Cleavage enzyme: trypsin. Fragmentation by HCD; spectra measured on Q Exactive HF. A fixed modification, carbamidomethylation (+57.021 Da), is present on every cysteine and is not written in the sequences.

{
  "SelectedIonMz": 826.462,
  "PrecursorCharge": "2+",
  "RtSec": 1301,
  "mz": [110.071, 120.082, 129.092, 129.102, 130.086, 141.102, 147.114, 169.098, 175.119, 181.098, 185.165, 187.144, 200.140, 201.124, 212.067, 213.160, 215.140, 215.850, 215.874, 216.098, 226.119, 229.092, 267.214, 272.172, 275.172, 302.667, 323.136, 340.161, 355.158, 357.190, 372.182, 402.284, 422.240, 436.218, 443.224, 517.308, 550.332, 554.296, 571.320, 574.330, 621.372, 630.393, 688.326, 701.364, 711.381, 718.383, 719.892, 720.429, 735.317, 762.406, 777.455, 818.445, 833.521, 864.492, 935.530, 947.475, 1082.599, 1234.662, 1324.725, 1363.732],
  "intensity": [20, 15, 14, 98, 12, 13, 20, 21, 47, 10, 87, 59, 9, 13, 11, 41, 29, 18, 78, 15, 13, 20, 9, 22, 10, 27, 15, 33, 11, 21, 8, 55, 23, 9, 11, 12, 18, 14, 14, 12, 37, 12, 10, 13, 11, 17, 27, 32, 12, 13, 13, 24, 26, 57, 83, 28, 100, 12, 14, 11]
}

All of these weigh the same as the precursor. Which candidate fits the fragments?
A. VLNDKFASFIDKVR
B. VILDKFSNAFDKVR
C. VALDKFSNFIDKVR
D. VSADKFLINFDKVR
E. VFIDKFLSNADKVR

VLNDKFASFIDKVR, candidate A. b and y ions matched: 9 for A, 4 for B, 5 for C, 3 for D and 3 for E.

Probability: 0.99
Peak labels: y9 at 1082.60; a2 at 185.17; y8 at 935.53; y7 at 864.49; y3 at 402.28; y1 at 175.12; b2 at 213.16; imm(F) at 120.08; y6 at 777.46; y4 at 517.31; y5 at 630.39; y12-H2O 2+ at 711.38